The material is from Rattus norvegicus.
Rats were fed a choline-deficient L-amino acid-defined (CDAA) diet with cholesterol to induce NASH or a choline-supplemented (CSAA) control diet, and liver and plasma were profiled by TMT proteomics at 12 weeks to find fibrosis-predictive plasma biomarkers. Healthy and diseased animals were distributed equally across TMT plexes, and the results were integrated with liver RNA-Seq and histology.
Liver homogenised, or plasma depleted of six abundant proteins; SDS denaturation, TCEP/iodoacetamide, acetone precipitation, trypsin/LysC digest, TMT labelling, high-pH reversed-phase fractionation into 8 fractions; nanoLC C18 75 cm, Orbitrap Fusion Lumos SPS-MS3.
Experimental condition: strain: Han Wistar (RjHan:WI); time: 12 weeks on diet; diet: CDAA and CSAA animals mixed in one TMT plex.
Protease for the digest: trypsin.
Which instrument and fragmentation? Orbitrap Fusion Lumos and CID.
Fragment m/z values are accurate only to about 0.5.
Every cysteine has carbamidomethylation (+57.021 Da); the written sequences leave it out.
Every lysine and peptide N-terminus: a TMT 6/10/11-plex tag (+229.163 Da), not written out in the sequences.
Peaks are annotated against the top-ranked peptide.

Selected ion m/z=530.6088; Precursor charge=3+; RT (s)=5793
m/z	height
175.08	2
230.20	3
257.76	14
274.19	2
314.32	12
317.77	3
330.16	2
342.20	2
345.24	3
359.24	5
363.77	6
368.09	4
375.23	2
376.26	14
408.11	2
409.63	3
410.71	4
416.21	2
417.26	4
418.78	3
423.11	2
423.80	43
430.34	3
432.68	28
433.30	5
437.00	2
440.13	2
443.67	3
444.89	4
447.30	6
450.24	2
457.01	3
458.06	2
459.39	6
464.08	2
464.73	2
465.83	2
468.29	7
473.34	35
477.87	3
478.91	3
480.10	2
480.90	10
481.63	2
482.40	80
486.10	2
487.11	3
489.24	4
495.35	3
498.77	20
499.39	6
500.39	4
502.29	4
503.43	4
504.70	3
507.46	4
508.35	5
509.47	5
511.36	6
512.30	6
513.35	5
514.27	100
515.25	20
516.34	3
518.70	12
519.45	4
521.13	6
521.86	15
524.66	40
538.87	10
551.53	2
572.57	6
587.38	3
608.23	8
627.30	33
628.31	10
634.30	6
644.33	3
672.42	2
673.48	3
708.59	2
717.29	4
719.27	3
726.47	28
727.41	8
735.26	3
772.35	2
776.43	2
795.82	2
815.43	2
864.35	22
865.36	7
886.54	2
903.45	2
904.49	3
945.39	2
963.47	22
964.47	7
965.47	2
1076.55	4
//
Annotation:
175.08: y1
257.76: y4^2
314.32: y5^2
363.77: y6^2
417.26: y3
423.80: b6-H2O^2
432.68: b6^2
473.34: b7-H2O^2
482.40: b7^2
514.27: y4
515.25: y4+i
524.66: parent-H2O^3
538.87: b8^2
627.30: y5
628.31: y5+i
634.30: b4
726.47: y6
727.41: y6+i
735.26: b5
864.35: b6
865.36: b6+i
963.47: b7
964.47: b7+i
1076.55: b8
Peptide: AGEM(+15.99)TEVLPNQR - 0.99
Formula: C63[13C]4H113N18[15N]O23S
Precursor mass error: -2.3 ppm
Share of listed intensity explained: 64%
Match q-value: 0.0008
Order not shown by the fragments: A1-M4, N10-Q11